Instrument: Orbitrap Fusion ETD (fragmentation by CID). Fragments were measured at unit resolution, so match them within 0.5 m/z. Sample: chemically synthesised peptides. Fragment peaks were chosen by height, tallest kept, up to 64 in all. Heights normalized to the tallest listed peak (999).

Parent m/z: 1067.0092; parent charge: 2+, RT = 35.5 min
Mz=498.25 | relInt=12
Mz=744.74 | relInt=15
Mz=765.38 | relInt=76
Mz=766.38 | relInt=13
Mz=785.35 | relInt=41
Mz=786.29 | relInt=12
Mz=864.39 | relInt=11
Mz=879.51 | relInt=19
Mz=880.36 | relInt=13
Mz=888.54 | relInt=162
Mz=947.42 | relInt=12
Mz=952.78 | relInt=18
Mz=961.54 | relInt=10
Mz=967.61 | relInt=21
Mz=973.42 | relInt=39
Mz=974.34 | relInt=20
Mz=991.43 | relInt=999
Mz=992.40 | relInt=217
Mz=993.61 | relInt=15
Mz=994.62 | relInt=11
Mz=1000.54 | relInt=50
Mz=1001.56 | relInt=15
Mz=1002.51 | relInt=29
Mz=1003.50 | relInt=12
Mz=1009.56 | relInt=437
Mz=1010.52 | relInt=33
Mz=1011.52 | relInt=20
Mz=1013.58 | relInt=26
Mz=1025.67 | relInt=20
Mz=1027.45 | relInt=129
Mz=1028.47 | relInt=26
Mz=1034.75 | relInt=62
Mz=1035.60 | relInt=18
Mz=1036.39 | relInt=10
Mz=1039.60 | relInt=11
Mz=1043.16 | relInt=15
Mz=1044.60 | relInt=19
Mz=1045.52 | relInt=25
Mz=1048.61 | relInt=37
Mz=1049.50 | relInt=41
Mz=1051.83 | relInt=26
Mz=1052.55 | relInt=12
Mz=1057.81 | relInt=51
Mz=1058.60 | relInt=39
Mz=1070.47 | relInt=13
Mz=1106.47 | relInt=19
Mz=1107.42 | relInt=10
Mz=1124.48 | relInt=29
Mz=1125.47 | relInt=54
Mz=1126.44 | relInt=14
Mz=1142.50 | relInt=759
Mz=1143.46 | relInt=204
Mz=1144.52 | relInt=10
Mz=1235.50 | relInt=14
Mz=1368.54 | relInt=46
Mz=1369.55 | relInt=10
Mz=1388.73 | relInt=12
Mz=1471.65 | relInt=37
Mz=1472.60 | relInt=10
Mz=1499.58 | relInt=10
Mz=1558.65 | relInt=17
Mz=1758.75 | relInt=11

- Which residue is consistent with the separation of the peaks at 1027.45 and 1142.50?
  Observed 115.05, residue mass 115.03, matched to aspartate (D).

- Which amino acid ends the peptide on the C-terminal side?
  R (arginine).

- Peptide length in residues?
  Residues: 19.

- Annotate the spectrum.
  - y7, 765.38
- y7 isotope, 766.38
- y16^2, 888.54
- y9-H2O, 973.42
- y9, 991.43
- y9 isotope, 992.40
- y18-H2O^2, 1000.54
- y18^2, 1009.56
- b9, 1027.45
- b9 isotope, 1028.47
- precursor-H2O^2, 1057.81
- b10-H2O, 1124.48
- b10-NH3, 1125.47
- b10-NH3 isotope, 1126.44
- b10, 1142.50
- b10 isotope, 1143.46
- b12, 1368.54
- b12 isotope, 1369.55
- b13, 1499.58

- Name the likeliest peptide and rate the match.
  DLESLSPREDPEMSTALSR
Conf.: confident

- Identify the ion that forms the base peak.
  The peak at m/z 991.43 belongs to y9, i.e. the last 9 residues (PEMSTALSR), charge 1+.

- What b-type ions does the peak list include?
  b9, b10, b12 and b13.